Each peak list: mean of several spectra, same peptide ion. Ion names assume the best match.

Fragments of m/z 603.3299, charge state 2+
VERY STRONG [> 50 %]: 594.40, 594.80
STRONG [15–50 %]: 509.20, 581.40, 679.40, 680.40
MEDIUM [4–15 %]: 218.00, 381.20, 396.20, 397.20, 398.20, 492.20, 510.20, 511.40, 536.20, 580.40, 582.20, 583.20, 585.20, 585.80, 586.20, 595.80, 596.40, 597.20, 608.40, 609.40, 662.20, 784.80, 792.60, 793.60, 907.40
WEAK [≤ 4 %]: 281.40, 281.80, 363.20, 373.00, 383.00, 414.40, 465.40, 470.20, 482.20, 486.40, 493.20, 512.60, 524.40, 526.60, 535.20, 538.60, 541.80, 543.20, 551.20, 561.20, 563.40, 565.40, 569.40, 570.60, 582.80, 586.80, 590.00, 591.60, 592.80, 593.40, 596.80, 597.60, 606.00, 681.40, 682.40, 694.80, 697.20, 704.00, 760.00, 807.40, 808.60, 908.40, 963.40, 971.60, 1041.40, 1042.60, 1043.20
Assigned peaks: [(381.20, "y3"), (509.20, "y4"), (608.40, "y5"), (679.40, "y6"), (792.60, "y7"), (396.20, "b4-H2O"), (397.20, "b4-NH3"), (580.40, "b6-H2O"), (581.40, "b6-NH3"), (971.60, "b9-NH3"), (1042.60, "b10-NH3"), (594.40, "precursor-H2O²⁺"), (398.20, "b4-NH3 M+1"), (793.60, "y7 M+1")]
Possible peptides:
#1 QGLDLAVQYAK	very high, 99%
Elemental formula: C54H88N14O17; Monoisotopic mass: 1204.6452 Da; From protein: Putative hydroxypyruvate isomerase (hyi, Q7T3H9)

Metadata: Sample from Danio rerio. Fragmentation type: CID. Fragment m/z values are accurate only to about 0.5.